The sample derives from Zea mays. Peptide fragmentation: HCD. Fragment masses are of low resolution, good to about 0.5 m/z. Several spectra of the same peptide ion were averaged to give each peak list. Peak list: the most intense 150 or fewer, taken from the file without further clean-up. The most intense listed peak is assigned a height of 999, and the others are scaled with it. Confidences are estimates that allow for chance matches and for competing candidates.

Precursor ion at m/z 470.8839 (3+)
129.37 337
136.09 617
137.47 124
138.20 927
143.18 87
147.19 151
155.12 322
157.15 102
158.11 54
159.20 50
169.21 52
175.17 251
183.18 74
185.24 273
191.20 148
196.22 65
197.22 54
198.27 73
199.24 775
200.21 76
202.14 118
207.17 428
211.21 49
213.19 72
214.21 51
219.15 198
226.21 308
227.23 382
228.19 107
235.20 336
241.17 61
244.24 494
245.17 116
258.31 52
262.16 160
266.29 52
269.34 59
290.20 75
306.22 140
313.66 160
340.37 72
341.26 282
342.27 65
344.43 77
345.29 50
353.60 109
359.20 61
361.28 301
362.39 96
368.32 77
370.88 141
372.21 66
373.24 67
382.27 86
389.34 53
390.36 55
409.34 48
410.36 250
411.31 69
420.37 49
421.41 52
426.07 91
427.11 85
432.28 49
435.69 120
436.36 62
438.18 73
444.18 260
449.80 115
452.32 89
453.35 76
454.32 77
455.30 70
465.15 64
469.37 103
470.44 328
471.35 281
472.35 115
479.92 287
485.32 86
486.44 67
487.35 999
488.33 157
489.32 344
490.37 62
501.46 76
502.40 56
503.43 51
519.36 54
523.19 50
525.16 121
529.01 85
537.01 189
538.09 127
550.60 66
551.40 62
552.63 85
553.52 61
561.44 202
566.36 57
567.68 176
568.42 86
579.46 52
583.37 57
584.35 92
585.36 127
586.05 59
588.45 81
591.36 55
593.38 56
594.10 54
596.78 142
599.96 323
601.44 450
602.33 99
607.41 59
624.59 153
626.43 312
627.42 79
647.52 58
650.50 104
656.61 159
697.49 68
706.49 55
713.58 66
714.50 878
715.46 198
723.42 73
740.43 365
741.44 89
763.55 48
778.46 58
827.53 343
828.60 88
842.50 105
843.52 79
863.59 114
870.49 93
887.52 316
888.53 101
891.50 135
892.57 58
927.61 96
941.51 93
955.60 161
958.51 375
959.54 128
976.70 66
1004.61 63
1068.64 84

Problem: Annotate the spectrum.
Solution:
175.17: y1
361.28: y2
489.32: y3
626.43: y4
740.43: y5
370.88: y5++
887.52: y6
444.18: y6++
958.51: y7
479.92: y7++
561.44: y8++
596.78: y9++
219.15: b2
290.20: b3
157.15: y1-H2O
870.49: y6-NH3
941.51: y7-NH3
191.20: a2
262.16: a3
136.09: Imm-Y
362.39: y2 isotope
490.37: y3 isotope
627.42: y4 isotope
741.44: y5 isotope
888.53: y6 isotope
959.54: y7 isotope

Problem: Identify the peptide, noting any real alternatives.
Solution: AM[Oxidation]AYAFNHQWR
Confidence: very high

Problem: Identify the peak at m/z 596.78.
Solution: The ion y9++ gives the peak at m/z 596.78; it corresponds to the last 9 residues (AYAFNHQWR), charge 2+.

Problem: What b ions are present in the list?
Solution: b2 and b3.